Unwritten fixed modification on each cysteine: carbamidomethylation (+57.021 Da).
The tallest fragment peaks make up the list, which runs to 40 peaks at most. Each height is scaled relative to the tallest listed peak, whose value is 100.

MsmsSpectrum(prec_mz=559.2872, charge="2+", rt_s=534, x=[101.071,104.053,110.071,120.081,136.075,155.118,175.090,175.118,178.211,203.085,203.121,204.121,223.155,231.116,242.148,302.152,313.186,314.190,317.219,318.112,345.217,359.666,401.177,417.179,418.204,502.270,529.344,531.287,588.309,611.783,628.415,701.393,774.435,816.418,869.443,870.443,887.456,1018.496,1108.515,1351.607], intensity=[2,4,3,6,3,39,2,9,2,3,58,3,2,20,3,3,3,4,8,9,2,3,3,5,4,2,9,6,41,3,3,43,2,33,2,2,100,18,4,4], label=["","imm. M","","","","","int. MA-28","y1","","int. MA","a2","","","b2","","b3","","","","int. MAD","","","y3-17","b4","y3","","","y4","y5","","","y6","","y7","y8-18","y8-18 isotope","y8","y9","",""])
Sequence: VMADLGLNER, firm
Formula: C46H80N14O16S; Monoisotopic mass: 1116.5597 Da; Precursor error: +0.1 ppm; Matched intensity: 76%; Cleavages seen: 8 of 9

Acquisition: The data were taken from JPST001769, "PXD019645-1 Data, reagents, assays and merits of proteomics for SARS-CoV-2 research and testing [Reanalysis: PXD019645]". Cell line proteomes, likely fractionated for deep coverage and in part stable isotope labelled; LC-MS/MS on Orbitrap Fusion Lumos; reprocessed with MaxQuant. Cleaved with trypsin. Spectrometer: Orbitrap Fusion Lumos.